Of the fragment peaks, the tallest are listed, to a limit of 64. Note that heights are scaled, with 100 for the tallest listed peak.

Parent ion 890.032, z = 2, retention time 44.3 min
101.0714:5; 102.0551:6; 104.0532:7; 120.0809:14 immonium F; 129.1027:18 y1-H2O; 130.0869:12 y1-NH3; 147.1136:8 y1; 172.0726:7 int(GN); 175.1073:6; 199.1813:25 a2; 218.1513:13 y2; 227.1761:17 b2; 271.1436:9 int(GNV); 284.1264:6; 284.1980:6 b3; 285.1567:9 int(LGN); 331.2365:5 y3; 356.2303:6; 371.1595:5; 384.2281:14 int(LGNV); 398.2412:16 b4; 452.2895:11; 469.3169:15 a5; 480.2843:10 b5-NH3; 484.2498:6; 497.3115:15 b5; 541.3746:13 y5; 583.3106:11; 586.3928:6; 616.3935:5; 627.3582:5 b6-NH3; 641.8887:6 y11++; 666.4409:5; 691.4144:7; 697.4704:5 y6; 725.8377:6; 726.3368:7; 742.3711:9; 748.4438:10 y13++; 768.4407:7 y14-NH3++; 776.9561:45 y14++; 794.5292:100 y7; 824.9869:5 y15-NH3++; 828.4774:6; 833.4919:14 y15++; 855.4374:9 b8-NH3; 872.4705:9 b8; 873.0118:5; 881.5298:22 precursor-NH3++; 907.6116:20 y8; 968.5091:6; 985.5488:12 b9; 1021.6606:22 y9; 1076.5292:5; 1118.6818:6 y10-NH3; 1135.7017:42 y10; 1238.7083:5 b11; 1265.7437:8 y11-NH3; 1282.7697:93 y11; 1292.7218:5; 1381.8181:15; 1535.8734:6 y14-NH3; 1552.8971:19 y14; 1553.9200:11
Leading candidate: LLGNVFNNIPRPLLAK
Est. probability: 90%
Could also be: none
PTMs: none; Elemental formula: C83H139N23O20; Theoretical neutral mass: 1778.0567 Da; Share of listed intensity explained: 81%; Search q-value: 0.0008; Measured neutral mass: 1778.049 Da; Specificity: one end was not made by the enzyme

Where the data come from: In terms of species, the sample is from Desulfofundulus sp. TPOSR. Recorded for this sample: strain: TPOSR (DSM 110707); genome: GCF_011393055.1; material: cells; treatment: lactate (20 mM) as electron donor; time: mid-exponential phase. Digestion: trypsin. Fragmentation: HCD; instrument: Orbitrap Exploris 480.